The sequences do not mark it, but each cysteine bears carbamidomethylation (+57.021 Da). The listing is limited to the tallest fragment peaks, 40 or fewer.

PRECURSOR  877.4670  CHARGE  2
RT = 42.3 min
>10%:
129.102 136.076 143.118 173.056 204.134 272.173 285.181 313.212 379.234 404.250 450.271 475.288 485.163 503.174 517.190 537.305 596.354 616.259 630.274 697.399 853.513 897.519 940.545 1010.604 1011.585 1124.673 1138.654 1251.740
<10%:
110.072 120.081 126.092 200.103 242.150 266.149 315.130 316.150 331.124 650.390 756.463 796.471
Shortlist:
#1 GAADSDLLASPPAIASLGK | 0.99
Calculated monoisotopic mass: 1752.9258 Da; Precursor mass error: -3.6 ppm; Explained intensity: 58%; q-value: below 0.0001; Species: Mus musculus; Neutral mass: 1752.919 Da; Stretches of unproven order: G1-A3, S5-D6, P12-I14, S16-L17, G18-K19
Assignments:
m/z 129.102: y1-H2O+
m/z 200.103: b3+
m/z 204.134: y2+
m/z 266.149: int(PPA)
m/z 315.130: b4+
m/z 316.150: int(SDL)
m/z 379.234: int(PPAI)
m/z 404.250: y4+
m/z 450.271: int(PPAIA)
m/z 475.288: y5+
m/z 517.190: b6+
m/z 537.305: int(PPAIAS)
m/z 630.274: b7+
m/z 756.463: y8+
m/z 853.513: y9+
m/z 940.545: y10+
m/z 1011.585: y11+
m/z 1124.673: y12+

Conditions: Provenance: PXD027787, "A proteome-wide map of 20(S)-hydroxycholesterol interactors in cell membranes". Sample from Mus musculus. Sample conditions: strain: NIH3T3; material: cell lysate; extract: biotinylated 20(S)-hydroxycholesterol probe pulldown. Protease used: trypsin. Ions fragmented via HCD.